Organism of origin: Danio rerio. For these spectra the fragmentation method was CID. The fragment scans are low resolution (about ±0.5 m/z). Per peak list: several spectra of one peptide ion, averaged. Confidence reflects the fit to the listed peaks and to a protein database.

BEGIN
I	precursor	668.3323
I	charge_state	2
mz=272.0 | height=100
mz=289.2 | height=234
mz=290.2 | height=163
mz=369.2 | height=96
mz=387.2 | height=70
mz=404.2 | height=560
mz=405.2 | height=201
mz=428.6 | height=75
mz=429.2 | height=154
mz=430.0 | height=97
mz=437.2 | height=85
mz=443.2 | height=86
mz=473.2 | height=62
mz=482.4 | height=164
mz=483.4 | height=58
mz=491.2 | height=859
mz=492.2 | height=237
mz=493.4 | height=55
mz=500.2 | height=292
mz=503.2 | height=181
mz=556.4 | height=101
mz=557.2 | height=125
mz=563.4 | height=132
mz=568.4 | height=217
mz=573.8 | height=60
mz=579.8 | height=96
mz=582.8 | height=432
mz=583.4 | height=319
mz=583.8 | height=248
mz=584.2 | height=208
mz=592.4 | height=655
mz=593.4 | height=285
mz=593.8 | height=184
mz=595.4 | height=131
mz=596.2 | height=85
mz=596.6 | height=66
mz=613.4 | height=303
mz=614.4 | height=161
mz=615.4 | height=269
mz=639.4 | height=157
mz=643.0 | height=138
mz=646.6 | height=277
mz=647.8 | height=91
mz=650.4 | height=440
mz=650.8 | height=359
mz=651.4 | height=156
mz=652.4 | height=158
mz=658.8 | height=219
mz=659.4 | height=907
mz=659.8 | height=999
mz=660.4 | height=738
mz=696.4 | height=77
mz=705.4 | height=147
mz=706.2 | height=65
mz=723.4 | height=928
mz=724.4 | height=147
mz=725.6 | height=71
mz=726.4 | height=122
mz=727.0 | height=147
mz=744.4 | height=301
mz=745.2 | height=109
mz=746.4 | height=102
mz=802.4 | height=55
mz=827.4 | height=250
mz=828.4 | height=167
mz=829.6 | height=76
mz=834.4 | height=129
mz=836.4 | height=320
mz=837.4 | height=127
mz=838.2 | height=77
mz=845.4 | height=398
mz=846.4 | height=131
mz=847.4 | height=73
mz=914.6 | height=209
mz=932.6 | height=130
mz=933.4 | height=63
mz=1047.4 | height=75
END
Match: GISELLMTSDNR (very high, 99%)
Formula: C54H94N16O21S; Calculated monoisotopic mass: 1334.6500 Da; Backbone bonds with an ion: 7 of 11
Explained peaks:
y2: 289.2
b4-H2O: 369.2
y3: 404.2
y3 M+1: 405.2
y4-H2O: 473.2
y4: 491.2
y4 M+1: 492.2
b5: 500.2
y10++: 583.4
y5: 592.4
y5 M+1: 593.4
b6-H2O: 595.4
b6: 613.4
b6 M+1: 614.4
precursor-H2O++: 659.8
y6: 723.4
y6 M+1: 724.4
b7-H2O: 726.4
b7: 744.4
b8-H2O: 827.4
b8-H2O M+1: 828.4
y7: 836.4
y7 M+1: 837.4
b8: 845.4
b8 M+1: 846.4
b10: 1047.4